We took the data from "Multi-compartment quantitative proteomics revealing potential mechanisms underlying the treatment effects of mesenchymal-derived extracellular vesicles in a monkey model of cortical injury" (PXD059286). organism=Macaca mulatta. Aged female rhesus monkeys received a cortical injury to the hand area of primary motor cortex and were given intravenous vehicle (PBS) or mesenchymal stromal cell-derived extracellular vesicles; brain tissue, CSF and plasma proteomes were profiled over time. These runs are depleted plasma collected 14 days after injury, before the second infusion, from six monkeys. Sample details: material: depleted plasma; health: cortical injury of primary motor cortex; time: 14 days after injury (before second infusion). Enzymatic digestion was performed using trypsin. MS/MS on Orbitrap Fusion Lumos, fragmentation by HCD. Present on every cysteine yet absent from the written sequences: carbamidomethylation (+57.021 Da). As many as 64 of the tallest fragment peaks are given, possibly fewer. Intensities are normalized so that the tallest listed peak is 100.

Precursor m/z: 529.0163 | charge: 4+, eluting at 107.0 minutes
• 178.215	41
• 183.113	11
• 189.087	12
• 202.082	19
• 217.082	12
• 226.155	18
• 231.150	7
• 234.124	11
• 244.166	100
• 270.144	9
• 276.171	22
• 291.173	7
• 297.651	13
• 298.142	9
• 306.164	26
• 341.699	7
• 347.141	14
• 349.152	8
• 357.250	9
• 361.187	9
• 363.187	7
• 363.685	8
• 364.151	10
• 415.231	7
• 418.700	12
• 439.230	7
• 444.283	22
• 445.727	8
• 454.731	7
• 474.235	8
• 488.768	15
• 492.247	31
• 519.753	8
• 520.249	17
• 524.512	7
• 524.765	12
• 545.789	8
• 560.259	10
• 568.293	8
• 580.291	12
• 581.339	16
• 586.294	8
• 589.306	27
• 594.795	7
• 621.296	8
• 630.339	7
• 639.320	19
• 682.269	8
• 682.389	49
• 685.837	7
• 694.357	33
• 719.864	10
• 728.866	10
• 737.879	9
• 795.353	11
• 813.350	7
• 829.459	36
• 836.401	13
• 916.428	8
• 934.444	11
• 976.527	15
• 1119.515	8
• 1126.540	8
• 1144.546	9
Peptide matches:
  FKSEFSQ[Ammonia-loss]VSNFFTHSLPK - more likely than not
Observed mass: 2112.036 Da
Assignments:
• 178.215	41 "?"
• 183.113	11 "?"
• 189.087	12 "int. SE-CO"
• 202.082	19 "int. SN"
• 217.082	12 "int. SE"
• 226.155	18 "y2-H2O"
• 231.150	7 "?"
• 234.124	11 "?"
• 244.166	100 "y2"
• 270.144	9 "?"
• 276.171	22 "b2"
• 291.173	7 "y5(2+)"
• 297.651	13 "?"
• 298.142	9 "int. SQ[Ammonia-loss]V"
• 306.164	26 "?"
• 341.699	7 "y6(2+)"
• 347.141	14 "?"
• 349.152	8 "int. SNF"
• 357.250	9 "y3"
• 361.187	9 "?"
• 363.187	7 "?"
• 363.685	8 "?"
• 364.151	10 "int. SEF"
• 415.231	7 "y7(2+)"
• 418.700	12 "?"
• 439.230	7 "int. THSL"
• 444.283	22 "y4"
• 445.727	8 "?"
• 454.731	7 "?"
• 474.235	8 "b4-H2O"
• 488.768	15 "y8(2+)"
• 492.247	31 "b4"
• 519.753	8 "?"
• 520.249	17 "?"
• 524.512	7 "p-H2O(4+)"
• 524.765	12 "p-NH3(4+)"
• 545.789	8 "y9(2+)"
• 560.259	10 "b10-H2O(2+)"
• 568.293	8 "?"
• 580.291	12 "?"
• 581.339	16 "y5"
• 586.294	8 "?"
• 589.306	27 "y10(2+)"
• 594.795	7 "?"
• 621.296	8 "?"
• 630.339	7 "?"
• 639.320	19 "b5"
• 682.269	8 "?"
• 682.389	49 "y6"
• 685.837	7 "y12-NH3(2+)"
• 694.357	33 "y12(2+)"
• 719.864	10 "?"
• 728.866	10 "y13-H2O(2+)"
• 737.879	9 "y13(2+)"
• 795.353	11 "?"
• 813.350	7 "?"
• 829.459	36 "y7"
• 836.401	13 "?"
• 916.428	8 "?"
• 934.444	11 "?"
• 976.527	15 "y8"
• 1119.515	8 "b10-H2O"
• 1126.540	8 "?"
• 1144.546	9 "?"